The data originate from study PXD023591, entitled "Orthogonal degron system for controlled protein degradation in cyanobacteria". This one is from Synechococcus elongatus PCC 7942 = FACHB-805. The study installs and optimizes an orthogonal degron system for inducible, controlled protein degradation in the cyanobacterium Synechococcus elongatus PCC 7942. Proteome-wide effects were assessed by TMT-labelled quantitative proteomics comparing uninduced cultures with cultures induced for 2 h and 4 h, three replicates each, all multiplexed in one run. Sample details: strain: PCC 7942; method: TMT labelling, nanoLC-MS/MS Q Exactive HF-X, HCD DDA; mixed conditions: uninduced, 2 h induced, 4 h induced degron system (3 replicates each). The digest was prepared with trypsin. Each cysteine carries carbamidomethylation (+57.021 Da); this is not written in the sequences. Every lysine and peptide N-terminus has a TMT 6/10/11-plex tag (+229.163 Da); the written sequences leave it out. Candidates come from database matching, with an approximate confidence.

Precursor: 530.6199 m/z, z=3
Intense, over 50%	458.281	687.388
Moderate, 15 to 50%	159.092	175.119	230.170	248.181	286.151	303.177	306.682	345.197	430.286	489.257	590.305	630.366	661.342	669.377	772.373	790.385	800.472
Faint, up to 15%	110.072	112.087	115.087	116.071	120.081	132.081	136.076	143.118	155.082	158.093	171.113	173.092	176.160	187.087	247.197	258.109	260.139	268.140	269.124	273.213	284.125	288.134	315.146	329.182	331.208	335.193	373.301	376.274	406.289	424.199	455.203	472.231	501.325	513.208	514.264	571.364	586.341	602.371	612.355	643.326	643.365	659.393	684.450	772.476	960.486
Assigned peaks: imm. R-NH3 at 112.087 | internal GI-CO at 143.118 | internal AT-H2O at 155.082 | y1-NH3 at 158.093 | imm. W at 159.092 | internal GI at 171.113 | internal AT at 173.092 | y1 at 175.119 | cleaved tag at 230.170 | internal TW-CO at 260.139 | y2-NH3 at 286.151 | internal TW at 288.134 | y2 at 303.177 | internal WQ at 315.146 | b1 at 345.197 | a2 at 430.286 | b2 at 458.281 | y3-NH3 at 472.231 | y3 at 489.257 | a3 at 501.325 | y4 at 590.305 | a4 at 602.371 | b4-H2O at 612.355 | b4 at 630.366 | y5-H2O at 643.326 | a5 at 659.393 | y5 at 661.342 | b5-H2O at 669.377 | b5 at 687.388 | y6-H2O at 772.373 | a6 at 772.476 | y6 at 790.385 | b6 at 800.472 | y8 at 960.486
Proposed peptides:
* DLATGIEATWQR (0.99)
Calculated mass: 1588.8412 Da
Share of listed intensity explained: 77%
Bond coverage: 10 of 11
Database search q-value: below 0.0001